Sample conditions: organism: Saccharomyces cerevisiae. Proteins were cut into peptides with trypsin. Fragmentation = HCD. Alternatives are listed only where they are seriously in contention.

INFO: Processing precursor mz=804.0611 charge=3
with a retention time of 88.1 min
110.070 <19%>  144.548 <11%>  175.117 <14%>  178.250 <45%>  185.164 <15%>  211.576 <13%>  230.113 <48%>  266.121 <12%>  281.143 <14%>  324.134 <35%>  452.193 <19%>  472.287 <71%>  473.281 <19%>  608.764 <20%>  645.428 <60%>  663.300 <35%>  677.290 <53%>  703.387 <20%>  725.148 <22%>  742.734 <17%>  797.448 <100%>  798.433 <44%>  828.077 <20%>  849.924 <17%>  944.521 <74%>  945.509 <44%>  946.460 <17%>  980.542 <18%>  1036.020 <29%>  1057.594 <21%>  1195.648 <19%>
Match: DAHQFLHDHDHIFPLDLPSR (confidence 90%)
Monoisotopic mass: 2409.1614 Da; Precursor error: +0.0 ppm; Explained intensity: 46%; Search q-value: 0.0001; Order not shown by the fragments: D1-H3, F5-L6, H7-D10, P14-D16, L17-S19
Peak identities:
- y_7, 797.448
- y_8, 944.521
- y_4, 472.287
- b_11²⁺, 677.290
- b_3, 324.134
- y_9, 1057.594
- b_10²⁺, 608.764
- b_4, 452.193
- imm(H), 110.070
- y_14²⁺, 849.924
- y_1, 175.117